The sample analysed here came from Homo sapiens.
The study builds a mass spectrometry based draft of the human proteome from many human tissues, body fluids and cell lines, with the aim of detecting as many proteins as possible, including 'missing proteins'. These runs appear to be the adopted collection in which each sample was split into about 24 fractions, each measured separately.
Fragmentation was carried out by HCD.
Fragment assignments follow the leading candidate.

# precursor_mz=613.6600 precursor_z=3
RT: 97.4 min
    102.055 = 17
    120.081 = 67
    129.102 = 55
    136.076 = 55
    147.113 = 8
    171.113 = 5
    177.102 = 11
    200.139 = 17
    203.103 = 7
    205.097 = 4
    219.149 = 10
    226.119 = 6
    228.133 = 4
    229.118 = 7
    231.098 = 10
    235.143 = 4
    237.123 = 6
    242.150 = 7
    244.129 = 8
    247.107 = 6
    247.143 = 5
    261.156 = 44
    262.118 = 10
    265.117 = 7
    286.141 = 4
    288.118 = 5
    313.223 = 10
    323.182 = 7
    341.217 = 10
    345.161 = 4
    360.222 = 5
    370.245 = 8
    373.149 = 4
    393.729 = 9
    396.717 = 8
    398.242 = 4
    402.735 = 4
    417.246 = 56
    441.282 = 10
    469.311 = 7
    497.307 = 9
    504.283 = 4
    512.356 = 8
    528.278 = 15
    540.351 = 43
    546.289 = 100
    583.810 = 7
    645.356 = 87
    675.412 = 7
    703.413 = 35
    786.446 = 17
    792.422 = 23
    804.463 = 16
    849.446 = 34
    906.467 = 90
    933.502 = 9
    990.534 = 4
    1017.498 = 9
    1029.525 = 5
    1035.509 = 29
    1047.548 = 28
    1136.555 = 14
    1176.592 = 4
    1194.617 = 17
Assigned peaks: [(147.11, "y1 +K"), (261.16, "y2 +N"), (360.22, "y3 +V"), (417.25, "y4 +G"), (546.29, "y5 +E"), (645.36, "y6 +V"), (323.18, "y6(2+)"), (792.42, "y7 +F"), (396.72, "y7(2+)"), (849.45, "y8 +G"), (906.47, "y9 +G"), (1035.51, "y10 +E"), (1136.56, "y11 +T"), (200.14, "b2 +AK"), (313.22, "b3 +L"), (370.25, "b4 +G"), (441.28, "b5 +A"), (540.35, "b6 +V"), (703.41, "b7 +Y"), (804.46, "b8 +T"), (402.74, "b8(2+)"), (933.50, "b9 +E"), (990.53, "b10 +G"), (1047.55, "b11 +G"), (1194.62, "b12 +F"), (129.10, "y1-H2O"), (244.13, "y2-NH3"), (528.28, "y5-H2O"), (1017.50, "y10-H2O"), (786.45, "b8-H2O"), (393.73, "b8-H2O(2+)"), (512.36, "a6"), (171.11, "internal LG"), (177.10, "internal GF-CO"), (203.10, "internal TE-CO"), (205.10, "internal GF"), (219.15, "internal FV-CO"), (228.13, "internal GAV"), (229.12, "internal VE"), (231.10, "internal TE"), (237.12, "internal YT-CO"), (242.15, "internal LGA"), (247.11, "internal YT-H2O"), (247.14, "internal FV"), (262.12, "internal GGF"), (265.12, "internal YT"), (286.14, "internal VEG"), (288.12, "internal TEG"), (341.22, "internal LGAV"), (102.06, "Imm-E"), (120.08, "Imm-F"), (136.08, "Imm-Y")]
Proposed sequence: AKLGAVYTEGGFVEGVNK
How sure: 0.99
Next best: none
Chemical formula: C83H131N21O26
Calculated mass: 1837.9574 Da
Precursor error: +0.4 ppm
Explained intensity: 94%
Protein match: Bile salt-activated lipase (CEL, P19835)
Protein's organism: Homo sapiens
Neutral mass: 1837.958 Da